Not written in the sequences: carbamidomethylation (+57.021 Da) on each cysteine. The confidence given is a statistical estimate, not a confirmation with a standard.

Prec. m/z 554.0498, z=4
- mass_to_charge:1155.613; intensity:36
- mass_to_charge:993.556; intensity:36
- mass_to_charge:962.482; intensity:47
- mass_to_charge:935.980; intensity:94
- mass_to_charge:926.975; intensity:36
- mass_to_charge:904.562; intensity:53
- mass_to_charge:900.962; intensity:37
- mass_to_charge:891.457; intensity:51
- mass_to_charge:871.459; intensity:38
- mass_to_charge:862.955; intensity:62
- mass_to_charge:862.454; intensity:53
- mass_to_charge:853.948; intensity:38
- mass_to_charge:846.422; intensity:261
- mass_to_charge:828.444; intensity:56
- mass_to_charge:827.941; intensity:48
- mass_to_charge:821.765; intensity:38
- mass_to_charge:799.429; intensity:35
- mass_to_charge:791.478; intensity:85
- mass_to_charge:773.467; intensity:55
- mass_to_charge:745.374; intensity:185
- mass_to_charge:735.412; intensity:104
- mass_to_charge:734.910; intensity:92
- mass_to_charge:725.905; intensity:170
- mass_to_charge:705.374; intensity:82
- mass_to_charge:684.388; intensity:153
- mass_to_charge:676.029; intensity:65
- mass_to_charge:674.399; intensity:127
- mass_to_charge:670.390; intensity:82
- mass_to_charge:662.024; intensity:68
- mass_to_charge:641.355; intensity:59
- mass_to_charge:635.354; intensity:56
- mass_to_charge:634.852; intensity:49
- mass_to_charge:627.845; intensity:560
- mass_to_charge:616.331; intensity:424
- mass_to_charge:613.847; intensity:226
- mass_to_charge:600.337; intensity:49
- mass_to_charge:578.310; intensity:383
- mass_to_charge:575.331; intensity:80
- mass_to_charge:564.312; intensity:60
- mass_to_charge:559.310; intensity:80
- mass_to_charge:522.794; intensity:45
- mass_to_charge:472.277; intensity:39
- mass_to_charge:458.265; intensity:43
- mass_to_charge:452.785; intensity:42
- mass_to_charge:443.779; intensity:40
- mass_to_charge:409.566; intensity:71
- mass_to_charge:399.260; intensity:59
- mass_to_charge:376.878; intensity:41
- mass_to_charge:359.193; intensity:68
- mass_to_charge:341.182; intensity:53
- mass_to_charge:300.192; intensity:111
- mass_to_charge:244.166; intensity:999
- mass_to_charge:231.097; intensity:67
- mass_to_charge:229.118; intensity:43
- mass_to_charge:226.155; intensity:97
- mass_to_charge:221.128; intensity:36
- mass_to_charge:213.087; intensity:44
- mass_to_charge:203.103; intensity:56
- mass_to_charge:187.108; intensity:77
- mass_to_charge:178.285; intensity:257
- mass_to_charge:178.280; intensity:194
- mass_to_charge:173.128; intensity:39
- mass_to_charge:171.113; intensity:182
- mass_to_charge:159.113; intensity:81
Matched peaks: y2 (244.166); y3 (359.193); y4 (472.277); y5 (559.310); y6 (616.331); y7 (745.374); y8 (846.422); y20+++ (705.374); b2 (171.113); b11 (1155.613); b11++ (578.310); b12++ (627.845); b13++ (684.388); b14++ (734.910); b15++ (799.429); b16++ (827.941); b17++ (871.459); y2-H2O (226.155); y3-H2O (341.182); b14-H2O++ (725.905); b17-H2O++ (862.454); TE-CO internal (203.103); DP internal (213.087); ID internal (229.118); TE internal (231.097); b14++ 13C (735.412); b16++ 13C (828.444); b17-H2O++ 13C (862.955)
Sequence: VAEGDKITRGQVLTEGSIDPK
Reliability: confident, 99%
Elemental formula: C94H161N27O34; Theoretical neutral mass: 2212.1699 Da; Precursor mass error: +0.1 ppm; Intensity explained: 63%; Measured neutral mass: 2212.170 Da; Residues the ladder does not order: E3-Q11, P20-K21

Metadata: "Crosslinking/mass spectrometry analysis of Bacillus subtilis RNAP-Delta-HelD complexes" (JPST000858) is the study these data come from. Sample details: organism: Bacillus subtilis; material: purified RNA polymerase complex; genotype: RNAP from helD and rpoE (delta) deletion strain; treatment: none (RNAP alone); extract: SEC-enriched crosslinked peptides; fraction: SEC fraction 7. For digestion, trypsin was used. Acquisition was done on Orbitrap Fusion Lumos.